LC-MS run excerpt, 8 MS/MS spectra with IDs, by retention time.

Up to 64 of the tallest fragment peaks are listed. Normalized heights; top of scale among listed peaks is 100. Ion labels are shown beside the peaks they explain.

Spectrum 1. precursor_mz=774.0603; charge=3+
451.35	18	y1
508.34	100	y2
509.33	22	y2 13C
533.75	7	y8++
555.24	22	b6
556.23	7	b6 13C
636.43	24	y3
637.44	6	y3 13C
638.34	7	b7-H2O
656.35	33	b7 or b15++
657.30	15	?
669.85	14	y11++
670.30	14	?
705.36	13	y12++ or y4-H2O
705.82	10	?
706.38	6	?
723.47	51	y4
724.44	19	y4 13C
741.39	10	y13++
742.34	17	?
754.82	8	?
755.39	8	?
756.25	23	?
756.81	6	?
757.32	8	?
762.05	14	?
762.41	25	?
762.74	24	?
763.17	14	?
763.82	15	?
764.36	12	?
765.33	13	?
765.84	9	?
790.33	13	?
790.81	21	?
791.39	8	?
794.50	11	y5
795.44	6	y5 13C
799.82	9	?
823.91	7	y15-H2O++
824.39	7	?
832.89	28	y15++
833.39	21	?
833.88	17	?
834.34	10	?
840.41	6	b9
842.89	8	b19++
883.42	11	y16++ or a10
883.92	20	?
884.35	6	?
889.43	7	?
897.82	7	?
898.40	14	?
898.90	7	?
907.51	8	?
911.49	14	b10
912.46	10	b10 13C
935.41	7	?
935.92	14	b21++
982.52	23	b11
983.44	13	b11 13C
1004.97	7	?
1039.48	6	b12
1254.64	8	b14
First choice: SPGALETPSAAGSQGNTASQGK[+304.2071] (confidence 99%)
PTMs: a TMTpro tag on K22
Elemental formula: C89[13C]7H159N27[15N]2O37
Monoisotopic mass: 2319.1627 Da
Order taken from the database: S1-E6, P8-S9, S13-Q14, G15-T17

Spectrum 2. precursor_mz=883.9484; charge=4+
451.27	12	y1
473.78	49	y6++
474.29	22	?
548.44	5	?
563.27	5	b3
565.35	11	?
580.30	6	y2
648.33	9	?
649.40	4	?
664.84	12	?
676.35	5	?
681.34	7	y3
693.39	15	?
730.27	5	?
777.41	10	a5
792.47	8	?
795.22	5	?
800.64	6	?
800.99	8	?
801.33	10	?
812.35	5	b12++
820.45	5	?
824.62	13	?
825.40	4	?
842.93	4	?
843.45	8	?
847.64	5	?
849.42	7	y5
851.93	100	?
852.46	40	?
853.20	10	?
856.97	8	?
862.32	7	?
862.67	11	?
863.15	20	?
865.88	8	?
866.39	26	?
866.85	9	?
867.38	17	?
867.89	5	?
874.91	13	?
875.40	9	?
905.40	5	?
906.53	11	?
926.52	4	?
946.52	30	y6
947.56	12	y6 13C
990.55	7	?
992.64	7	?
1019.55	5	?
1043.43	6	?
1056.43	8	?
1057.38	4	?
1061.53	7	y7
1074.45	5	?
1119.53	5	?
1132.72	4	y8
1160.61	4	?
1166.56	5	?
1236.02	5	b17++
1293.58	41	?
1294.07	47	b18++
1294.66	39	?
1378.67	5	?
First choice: [+304.2071]-NSGQNLEEDM[+15.9949]GQSEQK[+304.2071]ADPPATEK[+304.2071] isolated at M+1 (confidence 90%)
PTMs: a TMTpro tag on the N-terminus, oxidation on M10, a TMTpro tag on K16 and a TMTpro tag on K24
Elemental formula: C128[13C]21H242N34[15N]6O55S
Monoisotopic mass: 3530.7617 Da
Order taken from the database: N1-G3, Q4-Q12, S13-K16, P20-A21

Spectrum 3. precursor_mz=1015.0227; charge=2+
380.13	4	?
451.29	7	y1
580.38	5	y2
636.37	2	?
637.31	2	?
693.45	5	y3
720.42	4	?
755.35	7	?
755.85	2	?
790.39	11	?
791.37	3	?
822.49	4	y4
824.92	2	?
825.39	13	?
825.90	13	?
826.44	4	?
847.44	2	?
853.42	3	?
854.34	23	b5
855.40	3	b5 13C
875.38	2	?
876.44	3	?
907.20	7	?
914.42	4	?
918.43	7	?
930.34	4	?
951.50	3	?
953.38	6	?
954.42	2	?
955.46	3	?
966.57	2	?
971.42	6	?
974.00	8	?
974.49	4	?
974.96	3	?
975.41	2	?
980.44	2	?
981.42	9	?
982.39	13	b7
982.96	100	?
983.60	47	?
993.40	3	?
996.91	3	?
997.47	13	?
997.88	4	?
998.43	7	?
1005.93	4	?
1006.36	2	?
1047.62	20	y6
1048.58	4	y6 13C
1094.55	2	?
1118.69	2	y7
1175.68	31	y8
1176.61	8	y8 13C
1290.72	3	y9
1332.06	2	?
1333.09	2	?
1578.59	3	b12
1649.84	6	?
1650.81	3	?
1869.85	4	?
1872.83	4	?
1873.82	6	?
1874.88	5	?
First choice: [+304.2071]-AEM[+15.9949]SN[+0.9840]GAPQELEK[+304.2071] (confidence 98%)
PTMs: a TMTpro tag on the N-terminus, oxidation on M3, deamidation on N5 and a TMTpro tag on K13
Elemental formula: C73[13C]14H143N17[15N]4O31S
Monoisotopic mass: 2028.0331 Da
Order taken from the database: A1-S4, P8-Q9

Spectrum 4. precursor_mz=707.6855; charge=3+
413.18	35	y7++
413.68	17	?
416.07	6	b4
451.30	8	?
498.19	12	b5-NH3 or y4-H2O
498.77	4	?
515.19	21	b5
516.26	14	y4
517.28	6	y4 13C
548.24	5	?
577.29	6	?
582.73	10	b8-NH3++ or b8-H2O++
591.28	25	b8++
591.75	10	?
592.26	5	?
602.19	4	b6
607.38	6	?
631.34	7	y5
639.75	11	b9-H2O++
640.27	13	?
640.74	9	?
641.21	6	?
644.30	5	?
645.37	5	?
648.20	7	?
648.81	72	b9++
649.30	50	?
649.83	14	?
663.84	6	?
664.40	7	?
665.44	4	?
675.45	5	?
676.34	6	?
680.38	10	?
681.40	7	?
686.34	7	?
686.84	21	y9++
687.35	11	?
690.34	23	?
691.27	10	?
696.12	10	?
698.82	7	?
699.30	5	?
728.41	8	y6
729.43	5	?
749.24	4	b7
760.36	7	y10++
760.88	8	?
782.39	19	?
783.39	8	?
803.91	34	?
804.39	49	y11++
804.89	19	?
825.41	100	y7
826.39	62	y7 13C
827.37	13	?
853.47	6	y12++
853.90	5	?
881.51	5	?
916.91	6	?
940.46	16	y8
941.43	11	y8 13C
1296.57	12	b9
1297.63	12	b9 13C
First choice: DGENVSM[+15.9949]K[+304.2071]DPPDLLDR (confidence 99%)
PTMs: oxidation on M7 and a TMTpro tag on K8
Elemental formula: C82[13C]7H146N22[15N]2O33S
Monoisotopic mass: 2120.0380 Da
Order taken from the database: D1-N4, L13-R16

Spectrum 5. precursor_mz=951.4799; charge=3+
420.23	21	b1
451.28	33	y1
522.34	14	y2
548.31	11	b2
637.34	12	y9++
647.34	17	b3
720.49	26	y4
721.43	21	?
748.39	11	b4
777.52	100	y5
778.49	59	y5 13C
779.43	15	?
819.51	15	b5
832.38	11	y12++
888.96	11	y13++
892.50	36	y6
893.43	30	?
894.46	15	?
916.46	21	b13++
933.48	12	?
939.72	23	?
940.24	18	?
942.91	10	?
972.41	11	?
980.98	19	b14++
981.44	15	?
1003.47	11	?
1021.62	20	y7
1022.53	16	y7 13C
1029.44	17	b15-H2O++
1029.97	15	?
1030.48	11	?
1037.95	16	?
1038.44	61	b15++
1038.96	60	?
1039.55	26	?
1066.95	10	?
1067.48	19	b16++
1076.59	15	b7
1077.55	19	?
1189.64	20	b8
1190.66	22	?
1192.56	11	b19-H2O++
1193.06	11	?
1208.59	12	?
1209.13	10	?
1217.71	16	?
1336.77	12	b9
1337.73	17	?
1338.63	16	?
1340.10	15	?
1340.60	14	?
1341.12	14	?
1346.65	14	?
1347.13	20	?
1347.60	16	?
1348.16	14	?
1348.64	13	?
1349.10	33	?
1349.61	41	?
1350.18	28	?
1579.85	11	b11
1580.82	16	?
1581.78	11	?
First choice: [+304.2071]-DQVTAQEIFQDN[+0.9840]HEDGPTAK[+304.2071] (confidence 90%)
PTMs: a TMTpro tag on the N-terminus, deamidation on N12 and a TMTpro tag on K20
Elemental formula: C110[13C]14H192N28[15N]4O44
Monoisotopic mass: 2851.4121 Da
Order taken from the database: Q6-E7, Q10-D11, N12-H13, P17-T18

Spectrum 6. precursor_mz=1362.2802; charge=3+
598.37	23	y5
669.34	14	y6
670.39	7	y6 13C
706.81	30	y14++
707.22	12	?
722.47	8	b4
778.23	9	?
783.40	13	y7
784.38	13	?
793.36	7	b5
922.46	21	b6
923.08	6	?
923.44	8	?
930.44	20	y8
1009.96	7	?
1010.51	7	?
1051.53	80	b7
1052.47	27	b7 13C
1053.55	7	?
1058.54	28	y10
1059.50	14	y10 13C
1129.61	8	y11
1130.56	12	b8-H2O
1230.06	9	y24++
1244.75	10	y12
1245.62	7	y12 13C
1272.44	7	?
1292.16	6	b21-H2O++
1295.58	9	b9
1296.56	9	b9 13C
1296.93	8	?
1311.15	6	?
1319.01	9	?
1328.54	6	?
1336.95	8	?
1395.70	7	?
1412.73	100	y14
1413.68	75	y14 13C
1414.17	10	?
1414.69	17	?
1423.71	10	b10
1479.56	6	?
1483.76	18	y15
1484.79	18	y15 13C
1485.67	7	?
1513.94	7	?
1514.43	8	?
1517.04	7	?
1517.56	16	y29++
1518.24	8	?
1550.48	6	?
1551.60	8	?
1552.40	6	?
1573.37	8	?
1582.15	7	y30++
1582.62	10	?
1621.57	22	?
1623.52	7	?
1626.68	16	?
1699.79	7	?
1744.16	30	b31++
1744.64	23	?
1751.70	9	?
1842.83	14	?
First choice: [+304.2071]-GVNFAEEPM[+15.9949]QSDSEDGEEEEAAPADAGAFNAPVINR isolated at M+1 (confidence 85%)
PTMs: a TMTpro tag on the N-terminus and oxidation on M9
Elemental formula: C165[13C]7H260N44[15N]2O67S
Monoisotopic mass: 4082.8248 Da
Order taken from the database: G1-F4, P8-M9, S11-D12, S13-A21, P23-A24, G27-A28, P32-R36

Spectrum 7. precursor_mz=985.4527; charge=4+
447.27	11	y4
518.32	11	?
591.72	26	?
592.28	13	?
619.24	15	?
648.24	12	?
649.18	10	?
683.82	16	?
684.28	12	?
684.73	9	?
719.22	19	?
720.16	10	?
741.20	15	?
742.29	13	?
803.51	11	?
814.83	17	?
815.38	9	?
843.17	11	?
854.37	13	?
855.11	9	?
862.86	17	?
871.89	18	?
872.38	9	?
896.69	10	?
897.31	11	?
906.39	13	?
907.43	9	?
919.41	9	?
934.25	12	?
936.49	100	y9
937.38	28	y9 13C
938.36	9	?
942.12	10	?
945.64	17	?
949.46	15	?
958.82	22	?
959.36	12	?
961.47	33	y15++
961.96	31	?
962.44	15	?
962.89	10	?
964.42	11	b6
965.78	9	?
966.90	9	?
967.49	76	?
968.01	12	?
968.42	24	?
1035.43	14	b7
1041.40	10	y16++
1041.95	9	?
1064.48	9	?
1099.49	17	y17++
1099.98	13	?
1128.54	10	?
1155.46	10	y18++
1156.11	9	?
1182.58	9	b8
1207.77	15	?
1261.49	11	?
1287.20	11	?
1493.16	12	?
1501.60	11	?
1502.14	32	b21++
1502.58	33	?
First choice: [+304.2071]-EQDDTAAM[+15.9949]LADFIDC[+57.0215]PPDDEK[+304.2071]PPPPTEPDS isolated at M+1 (confidence 85%)
PTMs: a TMTpro tag on the N-terminus, oxidation on M8, carbamidomethylation on C15 and a TMTpro tag on K21
Elemental formula: C156[13C]14H259N35[15N]4O63S2
Monoisotopic mass: 3936.8054 Da
Order taken from the database: E1-A6, L9-F12, P16-K21, P22-T26, E27-S30

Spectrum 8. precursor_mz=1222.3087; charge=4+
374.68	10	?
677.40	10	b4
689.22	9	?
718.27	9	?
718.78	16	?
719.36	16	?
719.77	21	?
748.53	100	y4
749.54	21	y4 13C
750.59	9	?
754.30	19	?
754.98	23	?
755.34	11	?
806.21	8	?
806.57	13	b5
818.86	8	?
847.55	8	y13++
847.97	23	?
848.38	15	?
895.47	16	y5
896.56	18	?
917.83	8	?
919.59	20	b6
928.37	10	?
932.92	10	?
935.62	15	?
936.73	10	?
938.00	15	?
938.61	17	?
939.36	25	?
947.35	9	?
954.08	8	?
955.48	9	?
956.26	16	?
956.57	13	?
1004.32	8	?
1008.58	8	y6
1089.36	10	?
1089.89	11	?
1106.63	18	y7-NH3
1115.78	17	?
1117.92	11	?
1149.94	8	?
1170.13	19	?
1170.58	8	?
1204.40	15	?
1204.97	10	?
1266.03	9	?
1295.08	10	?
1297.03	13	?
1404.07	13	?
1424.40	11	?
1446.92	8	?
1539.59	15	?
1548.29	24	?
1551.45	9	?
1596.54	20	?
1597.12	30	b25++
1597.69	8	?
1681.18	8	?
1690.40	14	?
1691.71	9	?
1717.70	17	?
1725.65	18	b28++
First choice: [+304.2071]-TASLELGEDDDEQEDDDIEYFC[+57.0215]QAVGEAPSEDLFPEAK[+304.2071] isolated at M+1 (confidence 90%)
PTMs: a TMTpro tag on the N-terminus, carbamidomethylation on C22 and a TMTpro tag on K38
Elemental formula: C197[13C]14H316N44[15N]4O82S
Monoisotopic mass: 4884.2104 Da
Order taken from the database: T1-L4, G7-V25, G26-A28, P29-D32, P35-K38

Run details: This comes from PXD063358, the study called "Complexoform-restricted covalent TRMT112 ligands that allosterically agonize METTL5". The biological source of the sample is Homo sapiens. Conditions of this sample: strain: Ramos; material: cells; extract: streptavidin enrichment of probe-labelled proteins (protein-directed ABPP); method: TMT multiplex, MS3, Orbitrap; multiplexed conditions: DMSO or competitors FWG-1A, FWG-1B, FWG-2A, FWG-2B (50 µM, 3 h) followed by alkyne probes FWG-3A, FWG-3B, FWG-4A, FWG-4B (10 µM, 1 h); fraction: 04. Proteins were cut into peptides with trypsin. Fragmented using CID. The fragment scans are low resolution (about ±0.5 m/z).